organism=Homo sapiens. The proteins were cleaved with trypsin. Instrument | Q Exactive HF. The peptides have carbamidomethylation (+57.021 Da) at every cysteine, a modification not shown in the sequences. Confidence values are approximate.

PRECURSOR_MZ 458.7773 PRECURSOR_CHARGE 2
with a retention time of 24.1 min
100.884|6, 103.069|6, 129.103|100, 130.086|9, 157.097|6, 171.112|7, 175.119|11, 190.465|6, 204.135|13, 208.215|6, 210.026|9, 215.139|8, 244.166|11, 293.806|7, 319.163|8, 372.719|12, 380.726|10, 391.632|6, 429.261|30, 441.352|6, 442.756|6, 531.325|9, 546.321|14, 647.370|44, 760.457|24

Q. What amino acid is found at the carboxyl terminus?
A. K, lysine.

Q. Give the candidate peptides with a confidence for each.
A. GVITVKDGK
Estimated probability: 0.99

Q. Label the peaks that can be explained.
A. 129.103 [a2]; 130.086 [y1-NH3]; 157.097 [b2]; 204.135 [y2]; 215.139 [int IT]; 319.163 [y3]; 380.726 [y7++]; 546.321 [y5]; 647.370 [y6]; 760.457 [y7]

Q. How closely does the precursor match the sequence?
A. The m/z calculates to 458.7767, so the error is +1.2 ppm.